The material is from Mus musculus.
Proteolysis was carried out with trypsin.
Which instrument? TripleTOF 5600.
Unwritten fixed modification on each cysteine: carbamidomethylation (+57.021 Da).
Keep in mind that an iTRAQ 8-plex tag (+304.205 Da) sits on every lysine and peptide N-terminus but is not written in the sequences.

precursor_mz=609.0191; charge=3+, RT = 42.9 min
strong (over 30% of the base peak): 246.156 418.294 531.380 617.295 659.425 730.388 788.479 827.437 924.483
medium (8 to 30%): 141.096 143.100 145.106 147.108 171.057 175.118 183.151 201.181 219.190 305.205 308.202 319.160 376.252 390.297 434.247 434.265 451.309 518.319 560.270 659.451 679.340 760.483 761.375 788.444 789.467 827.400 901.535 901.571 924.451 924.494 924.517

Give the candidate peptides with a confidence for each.
ILQELPPLGGGAEAR
Confidence in the match: 99%

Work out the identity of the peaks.
- 175.12: y(1)
- 246.16: y(2)
- 560.27: y(6)
- 617.30: y(7)
- 730.39: y(8)
- 827.44: y(9)
- 924.49: y(10)
- 418.29: b(1)
- 531.38: b(2)
- 659.45: b(3)
- 788.48: b(4)
- 901.57: b(5)
- 390.30: a(1)
- 760.48: a(4)

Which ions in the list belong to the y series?
y1, y2, y6, y7, y8, y9 and y10.

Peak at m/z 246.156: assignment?
The m/z 246.156 peak is y(2), meaning the last 2 residues (AR), charge 1+.